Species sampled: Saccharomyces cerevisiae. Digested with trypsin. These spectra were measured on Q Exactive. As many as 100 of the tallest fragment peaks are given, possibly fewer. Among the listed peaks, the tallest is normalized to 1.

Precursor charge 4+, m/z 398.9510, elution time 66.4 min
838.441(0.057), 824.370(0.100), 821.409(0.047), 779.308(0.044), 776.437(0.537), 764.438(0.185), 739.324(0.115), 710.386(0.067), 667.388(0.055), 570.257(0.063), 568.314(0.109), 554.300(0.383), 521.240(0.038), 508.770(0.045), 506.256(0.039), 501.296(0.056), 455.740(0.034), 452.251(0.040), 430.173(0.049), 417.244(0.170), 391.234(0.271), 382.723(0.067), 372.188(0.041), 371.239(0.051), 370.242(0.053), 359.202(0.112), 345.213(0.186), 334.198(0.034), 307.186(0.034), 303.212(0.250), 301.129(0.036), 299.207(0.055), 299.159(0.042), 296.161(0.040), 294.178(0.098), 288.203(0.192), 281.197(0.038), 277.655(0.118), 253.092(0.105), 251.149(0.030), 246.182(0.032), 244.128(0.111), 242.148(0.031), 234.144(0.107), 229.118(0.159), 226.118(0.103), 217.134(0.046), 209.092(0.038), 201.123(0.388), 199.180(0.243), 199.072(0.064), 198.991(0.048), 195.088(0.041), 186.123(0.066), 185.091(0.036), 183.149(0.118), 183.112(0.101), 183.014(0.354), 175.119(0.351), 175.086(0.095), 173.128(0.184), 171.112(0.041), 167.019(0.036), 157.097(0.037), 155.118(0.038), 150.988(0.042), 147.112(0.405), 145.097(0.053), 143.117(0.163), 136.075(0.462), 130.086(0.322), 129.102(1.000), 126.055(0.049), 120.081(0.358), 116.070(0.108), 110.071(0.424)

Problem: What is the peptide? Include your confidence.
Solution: AKDDFHDPIHELR
Est. probability: 99%

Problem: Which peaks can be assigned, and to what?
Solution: 110.071 (immonium H), 120.081 (immonium F), 175.119 (y1), 183.112 (b2-17), 277.655 (y4^2+), 288.203 (y2), 334.198 (y5^2+), 382.723 (y6^2+), 417.244 (y3), 508.770 (y8^2+), 554.300 (y4), 667.388 (y5), 764.438 (y6)

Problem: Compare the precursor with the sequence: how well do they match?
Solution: The theoretical m/z is 398.9509, which gives an error of +0.4 ppm.

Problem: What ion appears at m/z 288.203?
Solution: The ion at m/z 288.203 is y2, corresponding to the last 2 residues (LR), charge 1+.

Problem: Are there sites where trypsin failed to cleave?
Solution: The enzyme failed to cut after K2, giving a count of 1.

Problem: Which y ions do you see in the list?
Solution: y1, y2, y3, y4, y5, y6 and y8.